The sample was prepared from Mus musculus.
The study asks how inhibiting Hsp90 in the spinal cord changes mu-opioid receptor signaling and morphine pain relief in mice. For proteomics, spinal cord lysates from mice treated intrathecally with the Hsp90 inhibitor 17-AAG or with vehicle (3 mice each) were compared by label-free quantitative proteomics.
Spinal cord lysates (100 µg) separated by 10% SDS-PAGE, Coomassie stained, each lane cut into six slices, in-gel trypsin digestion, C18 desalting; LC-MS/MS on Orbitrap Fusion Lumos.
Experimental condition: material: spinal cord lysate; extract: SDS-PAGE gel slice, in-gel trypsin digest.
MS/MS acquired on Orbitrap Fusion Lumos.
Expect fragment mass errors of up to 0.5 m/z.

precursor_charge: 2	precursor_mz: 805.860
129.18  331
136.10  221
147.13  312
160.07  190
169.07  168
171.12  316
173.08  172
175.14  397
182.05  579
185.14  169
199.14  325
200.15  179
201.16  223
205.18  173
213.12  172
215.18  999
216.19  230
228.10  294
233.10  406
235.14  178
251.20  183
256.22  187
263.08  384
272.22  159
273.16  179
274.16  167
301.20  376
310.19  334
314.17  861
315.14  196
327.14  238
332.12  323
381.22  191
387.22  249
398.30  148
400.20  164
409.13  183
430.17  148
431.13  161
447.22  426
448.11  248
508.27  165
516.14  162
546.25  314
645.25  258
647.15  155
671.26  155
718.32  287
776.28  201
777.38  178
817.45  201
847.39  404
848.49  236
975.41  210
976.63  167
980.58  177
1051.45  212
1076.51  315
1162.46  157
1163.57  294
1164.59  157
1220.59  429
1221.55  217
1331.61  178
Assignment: DM(+15.99)QGSTQAMEEIVR (confidence 0.99)
Mods: oxidation on M2
Monoisotopic mass: 1609.7076 Da
Bonds covered: 12 of 13
Source protein: Dystonin (Dst, Q91ZU6)
Position in protein: 3618-3631
Fragment ions:
- y1, 175.14
- y2, 274.16
- y3, 387.22
- y4, 516.14
- y5, 645.25
- y6, 776.28
- y7, 847.39
- y8, 975.41
- y9, 1076.51
- y10, 1163.57
- y11, 1220.59
- b2, 263.08
- b4, 448.11
- y2-H2O, 256.22
- y12-NH3, 1331.61
- b4-H2O, 430.17
- b4-NH3, 431.13
- a2, 235.14
- y7 isotope, 848.49
- y10 isotope, 1164.59
- y11 isotope, 1221.55